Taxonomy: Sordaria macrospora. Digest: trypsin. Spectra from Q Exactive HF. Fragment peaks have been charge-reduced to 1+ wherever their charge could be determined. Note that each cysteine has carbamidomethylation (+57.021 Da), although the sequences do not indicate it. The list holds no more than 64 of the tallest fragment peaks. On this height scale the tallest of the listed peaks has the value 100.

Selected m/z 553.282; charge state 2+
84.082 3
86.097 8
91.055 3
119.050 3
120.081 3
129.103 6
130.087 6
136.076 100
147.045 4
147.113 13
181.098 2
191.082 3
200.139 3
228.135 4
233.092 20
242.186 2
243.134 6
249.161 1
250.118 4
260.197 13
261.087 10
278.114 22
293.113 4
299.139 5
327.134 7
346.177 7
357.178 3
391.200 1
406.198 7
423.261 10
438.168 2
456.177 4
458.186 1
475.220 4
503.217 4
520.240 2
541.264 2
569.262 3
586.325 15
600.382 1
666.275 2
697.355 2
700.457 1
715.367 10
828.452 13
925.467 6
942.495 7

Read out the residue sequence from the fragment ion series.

Precursor neutral mass is 1104.549 Da (m/z 553.282, charge state 2+).

y ladder, read from the C-terminal end, beginning with water plus a proton (19.018):
y1 147.113: +128.095 = K
y2 260.197: +113.084 = L/I
y3 423.261: +163.064 = Y
y4 586.325: +163.064 = Y
y5 715.367: +129.042 = E
y6 828.452: +113.085 = L/I
y7 942.495: +114.043 = N
From the last y ion to the whole peptide (MH+): 163.06 = Y

b series, reading in from the N-terminus, initial value a proton (1.007):
b2 278.114: +277.107 = a gap, perhaps N + Y
b3 391.200: +113.086 = L/I
b4 520.240: +129.040 = E

The matched peptide reads YNLEYYLK and has a calculated mass of 1104.549 Da. The mass differences alone cannot distinguish L from I.

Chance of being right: 99%
Peak identities: y1 (147.113) | y2 (260.197) | y3 (423.261) | y4 (586.325) | y5 (715.367) | y6 (828.452) | y7 (942.495) | b2 (278.114) | b3 (391.200) | b4 (520.240) | y1-H2O (129.103) | y1-NH3 (130.087) | y2-H2O (242.186) | y5-H2O (697.355) | y7-NH3 (925.467) | b2-NH3 (261.087) | b4-NH3 (503.217) | b5-NH3 (666.275) | a2 (250.118) | internal NL-CO (200.139) | internal NL (228.135) | internal LE (243.134) | internal EY (293.113) | internal YY-CO (299.139) | internal YY (327.134) | internal NLE (357.178) | internal LEY (406.198) | internal EYY-H2O (438.168) | internal EYY (456.177) | internal LEYY (569.262) | imm. K-NH3 (84.082) | imm. L/I (86.097) | imm. Y (136.076)